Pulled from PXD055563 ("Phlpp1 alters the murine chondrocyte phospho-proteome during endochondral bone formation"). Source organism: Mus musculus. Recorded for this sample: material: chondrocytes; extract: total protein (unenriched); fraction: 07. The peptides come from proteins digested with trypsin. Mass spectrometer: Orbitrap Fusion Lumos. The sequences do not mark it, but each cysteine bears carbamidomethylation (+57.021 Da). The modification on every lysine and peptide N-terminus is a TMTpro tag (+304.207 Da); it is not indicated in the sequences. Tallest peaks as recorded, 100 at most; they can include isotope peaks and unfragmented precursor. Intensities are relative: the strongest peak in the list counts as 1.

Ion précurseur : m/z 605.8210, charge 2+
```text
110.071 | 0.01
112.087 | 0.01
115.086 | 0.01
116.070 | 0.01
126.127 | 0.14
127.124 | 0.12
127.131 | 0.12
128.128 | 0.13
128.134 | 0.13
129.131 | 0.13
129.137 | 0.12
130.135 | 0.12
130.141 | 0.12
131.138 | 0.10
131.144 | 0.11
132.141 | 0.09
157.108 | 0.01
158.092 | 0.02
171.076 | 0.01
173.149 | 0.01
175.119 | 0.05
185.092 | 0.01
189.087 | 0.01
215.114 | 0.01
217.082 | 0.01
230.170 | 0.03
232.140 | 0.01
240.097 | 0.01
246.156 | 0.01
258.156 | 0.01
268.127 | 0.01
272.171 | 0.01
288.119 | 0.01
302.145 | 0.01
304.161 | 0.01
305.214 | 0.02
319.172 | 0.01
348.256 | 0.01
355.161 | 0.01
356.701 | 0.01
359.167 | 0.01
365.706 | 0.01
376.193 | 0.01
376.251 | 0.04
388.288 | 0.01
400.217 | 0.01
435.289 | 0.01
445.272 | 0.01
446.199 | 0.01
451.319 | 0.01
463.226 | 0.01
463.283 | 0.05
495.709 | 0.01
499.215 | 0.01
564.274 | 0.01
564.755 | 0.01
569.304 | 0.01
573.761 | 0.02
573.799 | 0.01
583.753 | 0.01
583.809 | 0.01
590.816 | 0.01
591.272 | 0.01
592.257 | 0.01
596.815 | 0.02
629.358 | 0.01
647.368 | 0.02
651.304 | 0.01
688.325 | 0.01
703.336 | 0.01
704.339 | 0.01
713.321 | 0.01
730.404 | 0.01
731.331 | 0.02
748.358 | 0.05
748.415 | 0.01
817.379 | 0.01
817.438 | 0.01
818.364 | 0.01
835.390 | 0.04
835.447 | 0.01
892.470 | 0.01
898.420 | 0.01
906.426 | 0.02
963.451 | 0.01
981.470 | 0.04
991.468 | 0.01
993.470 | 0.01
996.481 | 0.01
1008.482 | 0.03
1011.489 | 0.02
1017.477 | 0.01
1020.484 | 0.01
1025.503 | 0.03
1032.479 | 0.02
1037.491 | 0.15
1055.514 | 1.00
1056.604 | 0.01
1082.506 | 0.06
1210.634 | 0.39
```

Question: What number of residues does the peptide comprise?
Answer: It contains 10 residues.

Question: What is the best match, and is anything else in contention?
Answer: ASPSTSGSGR
P(correct): 0.99

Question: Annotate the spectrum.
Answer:
m/z 112.087: R-NH3 immonium
m/z 126.127: reporter
m/z 127.124: reporter
m/z 127.131: reporter
m/z 128.128: reporter
m/z 128.134: reporter
m/z 129.131: reporter
m/z 129.137: reporter
m/z 130.135: reporter
m/z 130.141: reporter
m/z 131.138: reporter
m/z 131.144: reporter
m/z 132.141: reporter
m/z 157.108: y1-H2O
m/z 158.092: y1-NH3
m/z 175.119: y1
m/z 215.114: y2-NH3
m/z 232.140: y2
m/z 302.145: y3-NH3
m/z 305.214: intact tag
m/z 319.172: y3
m/z 348.256: a1
m/z 359.167: y4-NH3
m/z 376.193: y4
m/z 376.251: b1
m/z 435.289: a2
m/z 445.272: b2-H2O
m/z 446.199: y5-NH3
m/z 463.226: y5
m/z 463.283: b2
m/z 564.274: y6
m/z 596.815: p-H2O²⁺
m/z 629.358: b4-H2O
m/z 647.368: b4
m/z 651.304: y7
m/z 730.404: b5-H2O
m/z 731.331: y8-NH3
m/z 748.358: y8
m/z 748.415: b5
m/z 817.379: y9-H2O
m/z 817.438: b6-H2O
m/z 818.364: y9-NH3
m/z 835.390: y9
m/z 835.447: b6
m/z 892.470: b7
m/z 1210.634: p

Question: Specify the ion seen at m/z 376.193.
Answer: The ion at m/z 376.193 is y4, corresponding to the last 4 residues (GSGR), charge 1+.

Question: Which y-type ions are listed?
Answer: y1, y2, y3, y4, y5, y6, y7, y8 and y9.

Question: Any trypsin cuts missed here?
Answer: No.

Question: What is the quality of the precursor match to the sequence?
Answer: Theoretical m/z 605.8210; mass error 0.0 ppm.